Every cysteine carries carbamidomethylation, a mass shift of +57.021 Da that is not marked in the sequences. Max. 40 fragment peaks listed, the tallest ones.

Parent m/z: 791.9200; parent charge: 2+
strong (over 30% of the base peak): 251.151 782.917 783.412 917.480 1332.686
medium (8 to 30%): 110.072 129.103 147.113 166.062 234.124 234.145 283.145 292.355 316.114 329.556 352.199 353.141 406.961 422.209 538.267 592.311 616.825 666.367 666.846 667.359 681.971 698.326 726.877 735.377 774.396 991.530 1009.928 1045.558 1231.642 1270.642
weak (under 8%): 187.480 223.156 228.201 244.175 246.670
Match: IHTGEKPLN(deam)GIGMSK
Assignment confidence: very strong
Other possibilities: none
Calculated monoisotopic mass: 1581.8185 Da
Bond coverage: 9 of 14
Organism: Homo sapiens
Peak assignments:
immonium H	110.07
y_1-18	129.10
y_1	147.11
a_2	223.16
y_2	234.15
b_2	251.15
b_3	352.20
y_4	422.21
b_5	538.27
y_6	592.31
b_6	666.37
y_13^2	666.85
y_14^2	735.38
precursor-18^2	782.92
precursor-17^2	783.41
y_9	917.48
b_9	991.53
y_12	1231.64
y_13	1332.69

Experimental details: Sample from Homo sapiens. Digest: trypsin. The experiment used HCD for fragmentation.